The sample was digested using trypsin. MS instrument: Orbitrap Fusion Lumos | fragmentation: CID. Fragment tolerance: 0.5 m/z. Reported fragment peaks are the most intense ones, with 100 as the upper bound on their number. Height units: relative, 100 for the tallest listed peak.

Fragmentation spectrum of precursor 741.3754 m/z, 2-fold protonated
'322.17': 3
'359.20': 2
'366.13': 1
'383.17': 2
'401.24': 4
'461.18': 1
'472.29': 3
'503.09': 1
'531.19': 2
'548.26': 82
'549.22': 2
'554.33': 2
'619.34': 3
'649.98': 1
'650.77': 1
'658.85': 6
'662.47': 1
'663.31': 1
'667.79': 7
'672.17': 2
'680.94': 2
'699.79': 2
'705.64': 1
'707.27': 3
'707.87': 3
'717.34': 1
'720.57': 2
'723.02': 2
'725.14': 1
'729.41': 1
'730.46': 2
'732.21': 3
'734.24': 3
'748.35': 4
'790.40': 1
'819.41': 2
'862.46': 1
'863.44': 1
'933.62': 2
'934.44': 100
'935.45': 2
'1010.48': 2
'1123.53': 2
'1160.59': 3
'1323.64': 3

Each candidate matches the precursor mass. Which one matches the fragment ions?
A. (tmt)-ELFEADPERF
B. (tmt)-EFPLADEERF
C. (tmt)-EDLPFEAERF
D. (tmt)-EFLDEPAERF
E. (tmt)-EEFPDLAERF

Option A: (tmt)-ELFEADPERF.

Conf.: 0.99
Marked peaks:
y2: 322.17
b1: 359.20
b2: 472.29
y4: 548.26
y4 iso1: 549.22
b3: 619.34
b9²⁺: 658.85
y6: 734.24
b4: 748.35
b5: 819.41
b6: 934.44
b6 iso1: 935.45
y8: 1010.48
y9: 1123.53
b8: 1160.59